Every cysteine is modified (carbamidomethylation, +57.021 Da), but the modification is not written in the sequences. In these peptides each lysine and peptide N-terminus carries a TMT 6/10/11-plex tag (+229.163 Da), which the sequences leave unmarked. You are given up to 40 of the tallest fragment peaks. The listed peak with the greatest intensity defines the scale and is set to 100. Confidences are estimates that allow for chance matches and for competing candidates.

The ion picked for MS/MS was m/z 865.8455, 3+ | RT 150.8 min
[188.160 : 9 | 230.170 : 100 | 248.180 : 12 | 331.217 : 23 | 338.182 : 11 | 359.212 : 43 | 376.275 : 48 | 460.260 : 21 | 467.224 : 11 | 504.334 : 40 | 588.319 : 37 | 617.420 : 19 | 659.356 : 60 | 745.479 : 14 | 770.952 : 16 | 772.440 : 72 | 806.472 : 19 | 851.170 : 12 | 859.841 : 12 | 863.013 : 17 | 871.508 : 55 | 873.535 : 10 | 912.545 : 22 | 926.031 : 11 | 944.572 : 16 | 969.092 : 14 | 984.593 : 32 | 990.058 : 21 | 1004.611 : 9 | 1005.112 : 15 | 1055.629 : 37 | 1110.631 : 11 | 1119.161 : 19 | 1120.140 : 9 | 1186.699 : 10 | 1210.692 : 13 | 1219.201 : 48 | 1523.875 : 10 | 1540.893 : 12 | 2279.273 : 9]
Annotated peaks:
y1 376.275
y2 504.334
y3 617.420
y4 745.479
y5 873.535
y6 944.572
y8 1186.699
y11 1540.893
y11++ 770.952
y12++ 806.472
y13++ 863.013
y14++ 912.545
y15++ 969.092
y16++ 1004.611
y18++ 1119.161
b1 359.212
b2 460.260
b3 588.319
b4 659.356
b5 772.440
b6 871.508
b7 984.593
b8 1055.629
b15++ 926.031
b16++ 990.058
b18++ 1110.631
y11-NH3 1523.875
a1 331.217
precursor-H2O+++ 859.841
tag ion 230.170
y16++ iso1 1005.112
Shortlist:
#1 ETQALVLAPTRELAQQIQK [0.99]
Modifications: only the fixed ones
Share of listed intensity explained: 86%
Cleavages seen: 15 of 18
Organism: Homo sapiens
Residues whose order the peaks leave open: P9-R11, E12-L13

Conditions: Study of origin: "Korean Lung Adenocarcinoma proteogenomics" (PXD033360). Sample species: Homo sapiens. The sample: material: lung tissue; clinical group: never-smoker lung adenocarcinoma without EGFR or ALK alteration; extract: tryptic peptides, high-pH reversed-phase fraction, global proteome; fraction: 2. The digesting enzyme was trypsin. Precursors were fragmented using HCD; instrument: Q Exactive.